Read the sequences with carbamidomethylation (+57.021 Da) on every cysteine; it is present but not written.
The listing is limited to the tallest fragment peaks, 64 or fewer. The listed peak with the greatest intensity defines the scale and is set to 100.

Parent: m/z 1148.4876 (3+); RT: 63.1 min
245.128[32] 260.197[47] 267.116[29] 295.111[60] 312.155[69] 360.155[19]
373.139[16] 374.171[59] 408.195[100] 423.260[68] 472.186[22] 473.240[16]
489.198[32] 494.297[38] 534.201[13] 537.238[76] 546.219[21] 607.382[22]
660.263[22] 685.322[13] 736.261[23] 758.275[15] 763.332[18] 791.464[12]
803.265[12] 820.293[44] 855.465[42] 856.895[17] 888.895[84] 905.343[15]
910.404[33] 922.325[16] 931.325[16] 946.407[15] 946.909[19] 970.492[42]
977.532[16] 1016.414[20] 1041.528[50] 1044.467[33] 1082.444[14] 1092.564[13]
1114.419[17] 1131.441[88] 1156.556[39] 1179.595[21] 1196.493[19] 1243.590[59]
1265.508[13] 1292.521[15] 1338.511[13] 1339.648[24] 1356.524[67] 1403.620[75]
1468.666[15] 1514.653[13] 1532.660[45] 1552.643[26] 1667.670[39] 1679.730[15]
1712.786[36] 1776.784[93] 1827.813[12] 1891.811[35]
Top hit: M(ox)FIEPEFGDNCPVDPFECSDADTM(ox)LAYLK 99%
Matched intensity: 86%; Backbone bonds with an ion: 22 of 28; Protein match: Peroxiredoxin sll1621 (sll1621, P73728); Neutral mass: 3442.441 Da
What each peak is:
245.128[32][int PF] 260.197[47][y2] 267.116[29][a2] 295.111[60][b2] 312.155[69][int PVD] 360.155[19][int DPF]
373.139[16][?] 374.171[59][int PEF] 408.195[100][b3] 423.260[68][y3] 472.186[22][int CPVD] 473.240[16][b4-CH4SO]
489.198[32][int DPFE] 494.297[38][y4] 534.201[13][int PFEC] 537.238[76][b4] 546.219[21][int PEFGD] 607.382[22][y5]
660.263[22][int PEFGDN] 685.322[13][int PVDPFE] 736.261[23][int PFECSD] 758.275[15][?] 763.332[18][b6] 791.464[12][y7-CH4SO]
803.265[12][?] 820.293[44][?] 855.465[42][y7] 856.895[17][y15-CH4SO++] 888.895[84][y15++] 905.343[15][?]
910.404[33][b7] 922.325[16][?] 931.325[16][?] 946.407[15][y16++] 946.909[19][y16++ isotope] 970.492[42][y8]
977.532[16][y9-CH4SO] 1016.414[20][?] 1041.528[50][y9] 1044.467[33][y18++] 1082.444[14][b9] 1092.564[13][y10-CH4SO]
1114.419[17][?] 1131.441[88][?] 1156.556[39][y10] 1179.595[21][y11-CH4SO] 1196.493[19][b10] 1243.590[59][y11]
1265.508[13][?] 1292.521[15][b11-CH4SO] 1338.511[13][b11-H2O] 1339.648[24][?] 1356.524[67][b11] 1403.620[75][y12]
1468.666[15][y13-CH4SO] 1514.653[13][y13-H2O] 1532.660[45][y13] 1552.643[26][b13] 1667.670[39][b14] 1679.730[15][y14]
1712.786[36][y15-CH4SO] 1776.784[93][y15] 1827.813[12][y16-CH4SO] 1891.811[35][y16]

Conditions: Sample species: Synechocystis sp. PCC 6803 substr. GT-I. Sample conditions: strain: PCC 6803 substrain GT-I; material: cells; medium: BG-11; setting: turbidostat photobioreactor, artificial day-night light regime, 7% CO2. enzyme=trypsin. The mass spectrometer used was Q Exactive HF, with HCD as the fragmentation method.